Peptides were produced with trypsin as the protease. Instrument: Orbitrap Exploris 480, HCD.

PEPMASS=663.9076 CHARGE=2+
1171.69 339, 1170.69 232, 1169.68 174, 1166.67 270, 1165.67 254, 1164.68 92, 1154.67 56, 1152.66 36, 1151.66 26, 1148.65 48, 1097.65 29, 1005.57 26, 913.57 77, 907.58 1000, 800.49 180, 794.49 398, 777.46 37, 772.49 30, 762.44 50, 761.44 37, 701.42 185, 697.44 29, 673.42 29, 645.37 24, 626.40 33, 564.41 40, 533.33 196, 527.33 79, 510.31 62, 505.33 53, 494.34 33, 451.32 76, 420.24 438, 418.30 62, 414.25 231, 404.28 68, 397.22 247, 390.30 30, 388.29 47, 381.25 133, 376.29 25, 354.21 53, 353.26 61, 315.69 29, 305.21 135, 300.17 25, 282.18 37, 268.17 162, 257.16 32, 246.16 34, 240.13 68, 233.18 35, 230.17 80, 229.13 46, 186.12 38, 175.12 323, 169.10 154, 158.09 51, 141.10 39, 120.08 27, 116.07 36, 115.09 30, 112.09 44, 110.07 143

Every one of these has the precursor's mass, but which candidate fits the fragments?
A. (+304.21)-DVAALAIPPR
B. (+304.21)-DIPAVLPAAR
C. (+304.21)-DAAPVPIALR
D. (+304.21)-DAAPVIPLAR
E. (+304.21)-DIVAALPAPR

B, which is (+304.21)-DIPAVLPAAR.

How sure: very high, 99%
Explained peaks:
907.58: y9
420.24: b1
794.49: y8
175.12: y1
397.22: y4-NH3
414.25: y4
533.33: b2
701.42: b4
800.49: b5
268.17: int(PAV)
169.10: int(PA)
305.21: whole tag
381.25: int(IPAV)
527.33: y5
913.57: b6
240.13: int(PAA)
510.31: y5-NH3
505.33: a2
158.09: y1-NH3
229.13: y2-NH3
112.09: imm R-NH3
141.10: int(PA-CO)
282.18: int(IPA)
777.46: y8-NH3
246.16: y2
626.40: y6
772.49: a5
673.42: a4
697.44: y7
300.17: y3-NH3